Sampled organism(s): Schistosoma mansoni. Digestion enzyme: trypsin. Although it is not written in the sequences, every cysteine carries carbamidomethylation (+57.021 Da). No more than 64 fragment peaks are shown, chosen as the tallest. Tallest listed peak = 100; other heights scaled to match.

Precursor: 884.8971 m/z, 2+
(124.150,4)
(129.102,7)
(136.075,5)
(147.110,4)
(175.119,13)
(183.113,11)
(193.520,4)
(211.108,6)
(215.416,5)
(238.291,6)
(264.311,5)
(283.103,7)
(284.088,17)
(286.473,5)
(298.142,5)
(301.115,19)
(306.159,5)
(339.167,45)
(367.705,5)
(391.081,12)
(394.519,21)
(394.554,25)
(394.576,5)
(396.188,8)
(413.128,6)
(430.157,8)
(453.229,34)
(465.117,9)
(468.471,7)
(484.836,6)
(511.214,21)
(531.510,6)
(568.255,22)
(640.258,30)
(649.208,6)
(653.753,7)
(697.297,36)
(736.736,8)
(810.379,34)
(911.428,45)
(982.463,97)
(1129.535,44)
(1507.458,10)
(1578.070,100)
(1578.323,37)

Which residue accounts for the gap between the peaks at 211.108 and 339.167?
A gap of 128.059 fits glutamine (Q), residue mass 128.059.

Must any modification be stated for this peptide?
Yes, cyclisation to pyroglutamate on the N-terminus.

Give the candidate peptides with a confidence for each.
[-17.0265]-QVQGDEFATIEDFMR
Conf.: confident, 99%
Competing matches: none close

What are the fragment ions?
y1 175.119, y2 306.159, y3 453.229, y4 568.255, y5 697.297, y6 810.379, y7 911.428, y8 982.463, y9 1129.535, b2 211.108, b3 339.167, b4 396.188, b5 511.214, b6 640.258, a2 183.113, int(QGD) 301.115, int(QGDE) 430.157

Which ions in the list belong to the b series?
b2, b3, b4, b5 and b6.

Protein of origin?
Vacuolar protein sorting-associated protein 28 homolog (A0A3Q0KH76), residues 70 to 84.

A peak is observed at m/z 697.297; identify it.
m/z 697.297 is y5: the last 5 residues (EDFMR), charge 1+.

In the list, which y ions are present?
y1, y2, y3, y4, y5, y6, y7, y8 and y9.